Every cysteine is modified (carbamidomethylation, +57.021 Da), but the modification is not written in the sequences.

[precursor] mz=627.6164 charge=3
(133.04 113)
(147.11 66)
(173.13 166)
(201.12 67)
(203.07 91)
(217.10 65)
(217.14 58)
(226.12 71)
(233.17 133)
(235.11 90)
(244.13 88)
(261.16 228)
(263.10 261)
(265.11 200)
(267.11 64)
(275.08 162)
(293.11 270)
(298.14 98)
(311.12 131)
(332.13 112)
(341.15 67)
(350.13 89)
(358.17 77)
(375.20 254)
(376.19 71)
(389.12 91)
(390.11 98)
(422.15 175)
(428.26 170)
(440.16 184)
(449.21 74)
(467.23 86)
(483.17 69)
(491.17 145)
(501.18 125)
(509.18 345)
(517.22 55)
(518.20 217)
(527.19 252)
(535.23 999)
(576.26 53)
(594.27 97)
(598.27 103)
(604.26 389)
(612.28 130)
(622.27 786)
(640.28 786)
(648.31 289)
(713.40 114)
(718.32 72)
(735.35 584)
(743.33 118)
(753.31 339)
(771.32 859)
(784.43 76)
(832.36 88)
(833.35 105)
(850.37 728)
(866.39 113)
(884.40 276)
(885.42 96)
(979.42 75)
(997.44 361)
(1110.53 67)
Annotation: 147.11 -> y1 +K, 261.16 -> y2 +N, 375.20 -> y3 +N, 535.23 -> y4 +C, 648.31 -> y5 +I, 735.35 -> y6 +S, 850.37 -> y7 +D, 997.44 -> y8 +F, 1110.53 -> y9 +L, 311.12 -> b2 +[Delta:H(2)C(2)]-M[Oxidation]H, 440.16 -> b3 +E, 527.19 -> b4 +S, 640.28 -> b5 +L, 771.32 -> b6 +M, 884.40 -> b7 +L, 244.13 -> y2-NH3, 358.17 -> y3-NH3, 517.22 -> y4-H2O, 518.20 -> y4-NH3, 718.32 -> y6-NH3, 832.36 -> y7-H2O, 833.35 -> y7-NH3, 612.28 -> y10-H2O++, 293.11 -> b2-H2O, 422.15 -> b3-H2O, 509.18 -> b4-H2O, 622.27 -> b5-H2O, 753.31 -> b6-H2O, 866.39 -> b7-H2O, 743.33 -> a6, 173.13 -> internal SL-CO, 201.12 -> internal SL, 203.07 -> internal DS, 235.11 -> internal FD-CO, 263.10 -> internal FD, 267.11 -> internal HE, 275.08 -> internal CN, 332.13 -> internal FDS-H2O, 350.13 -> internal FDS, 389.12 -> internal CNN, 467.23 -> internal HESL, 133.04 -> Imm-C(cam)
ID: [Delta:H(2)C(2)]-M[Oxidation]HESLMLFDSICNNK
Chance of being right: 0.85
Also possible: none close
Precursor mass error: +0.4 ppm
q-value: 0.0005
Protein's organism: Mus musculus

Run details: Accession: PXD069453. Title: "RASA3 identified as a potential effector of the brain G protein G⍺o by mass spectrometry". Origin (species): Mus musculus. The sample: material: whole brain lysate immunoprecipitate; treatment: anti-Gαo IP, GDP; dose: 100 µM nucleotide; extract: gel plug in-gel tryptic digest. Proteolysis was carried out with trypsin. These spectra were measured on Q Exactive Plus.